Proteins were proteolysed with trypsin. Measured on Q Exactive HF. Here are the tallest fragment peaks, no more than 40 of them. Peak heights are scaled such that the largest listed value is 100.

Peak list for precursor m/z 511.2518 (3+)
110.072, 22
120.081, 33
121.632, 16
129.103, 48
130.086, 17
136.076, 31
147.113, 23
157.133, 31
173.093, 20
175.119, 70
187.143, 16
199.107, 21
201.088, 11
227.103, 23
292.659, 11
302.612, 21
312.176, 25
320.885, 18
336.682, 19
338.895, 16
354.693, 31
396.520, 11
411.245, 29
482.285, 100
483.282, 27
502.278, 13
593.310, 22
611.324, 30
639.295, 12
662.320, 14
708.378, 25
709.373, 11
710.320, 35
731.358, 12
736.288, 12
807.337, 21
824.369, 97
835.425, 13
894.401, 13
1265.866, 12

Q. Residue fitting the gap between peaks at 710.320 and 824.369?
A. The difference is 114.049, which corresponds to asparagine (N), residue mass 114.043.

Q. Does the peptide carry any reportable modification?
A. No reportable modification.

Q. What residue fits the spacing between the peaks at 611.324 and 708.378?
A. Between the peaks lies a gap of 97.054, matching proline (P), for which the residue mass is 97.053.

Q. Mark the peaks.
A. y1 175.12; y2 312.18; y3 411.25; y4 482.29; y5 611.32; y6 708.38; y6^2 354.69; b6 710.32; b7 824.37; y5-H2O 593.31; b7-NH3 807.34; internal-EA-CO 173.09; internal-PE-CO 199.11; internal-EA 201.09; internal-PE 227.10; Imm-H 110.07; Imm-F 120.08; Imm-Y 136.08

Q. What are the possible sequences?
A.
- AGFRYDNPEAVHR 99%

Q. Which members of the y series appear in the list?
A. y1, y2, y3, y4, y5 and y6.